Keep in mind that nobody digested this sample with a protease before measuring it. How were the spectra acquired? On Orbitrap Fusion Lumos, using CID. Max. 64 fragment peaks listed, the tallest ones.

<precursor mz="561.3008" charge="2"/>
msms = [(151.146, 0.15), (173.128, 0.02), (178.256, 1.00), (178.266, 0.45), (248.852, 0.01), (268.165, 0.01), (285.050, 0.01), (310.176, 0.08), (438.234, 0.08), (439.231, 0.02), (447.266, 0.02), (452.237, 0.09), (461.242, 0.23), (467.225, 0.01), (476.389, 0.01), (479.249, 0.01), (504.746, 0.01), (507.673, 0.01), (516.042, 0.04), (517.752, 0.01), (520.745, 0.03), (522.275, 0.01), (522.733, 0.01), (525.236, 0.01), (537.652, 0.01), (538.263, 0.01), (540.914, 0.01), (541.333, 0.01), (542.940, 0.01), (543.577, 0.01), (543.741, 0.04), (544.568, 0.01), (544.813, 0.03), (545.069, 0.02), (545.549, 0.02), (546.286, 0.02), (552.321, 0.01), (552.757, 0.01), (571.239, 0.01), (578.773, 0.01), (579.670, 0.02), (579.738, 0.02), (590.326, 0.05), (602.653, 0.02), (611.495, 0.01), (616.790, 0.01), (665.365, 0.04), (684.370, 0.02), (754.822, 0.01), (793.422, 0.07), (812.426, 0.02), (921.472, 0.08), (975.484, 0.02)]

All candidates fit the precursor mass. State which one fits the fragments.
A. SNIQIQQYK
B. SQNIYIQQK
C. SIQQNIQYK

C, that is, SIQQNIQYK.

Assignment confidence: 99%
Peak identities:
- 310.18: y2
- 438.23: y3
- 665.37: y5
- 793.42: y6
- 921.47: y7
- 461.24: y7^2
- 684.37: b6
- 812.43: b7
- 975.48: b8
- 439.23: b4-H2O
- 173.13: a2